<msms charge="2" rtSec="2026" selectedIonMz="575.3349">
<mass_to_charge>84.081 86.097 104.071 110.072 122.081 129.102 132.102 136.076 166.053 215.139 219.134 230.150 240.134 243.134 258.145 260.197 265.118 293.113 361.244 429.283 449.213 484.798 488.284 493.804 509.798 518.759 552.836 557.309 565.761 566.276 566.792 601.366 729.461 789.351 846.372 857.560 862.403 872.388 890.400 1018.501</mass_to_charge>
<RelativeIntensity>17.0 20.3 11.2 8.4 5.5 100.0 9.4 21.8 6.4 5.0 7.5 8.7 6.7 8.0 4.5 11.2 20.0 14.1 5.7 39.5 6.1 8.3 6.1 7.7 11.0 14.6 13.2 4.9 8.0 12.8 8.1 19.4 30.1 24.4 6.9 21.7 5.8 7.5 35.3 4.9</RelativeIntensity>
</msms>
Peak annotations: 132.10: y1 +L; 488.28: y4 +RAE; 601.37: y5 +L; 729.46: y6 +K; 857.56: y7 +K; 429.28: y7++; 493.80: y8++ +E; 293.11: b2 +YE; 243.13: y2-H2O; 484.80: y8-H2O++; 265.12: a2; 230.15: internal-EK-CO; 240.13: internal-EK-H2O; 258.15: internal-EK; 84.08: K-NH3 immonium; 86.10: L/I immonium; 136.08: Y immonium
Candidate peptides:
1. YEKKLRAEL - 0.99
Elemental formula: C52H88N14O15
Backbone bonds with an ion: 6 of 8
Source protein: Pre-mRNA-splicing factor ISY1 homolog (ISY1, Q9ULR0)
Residues whose order the peaks leave open: R6-E8

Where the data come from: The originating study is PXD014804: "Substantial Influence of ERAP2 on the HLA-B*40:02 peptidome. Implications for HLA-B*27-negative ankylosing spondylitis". Derived from Homo sapiens. Recorded for this sample: strain: HMy2.C1R transfected with HLA-B*40:02; material: B lymphoblastoid cells; extract: HLA class I-bound peptides (W6/32 immunoaffinity, acid elution). No digest: the peptides were measured without adding a protease. Data were collected with HCD fragmentation on Q Exactive.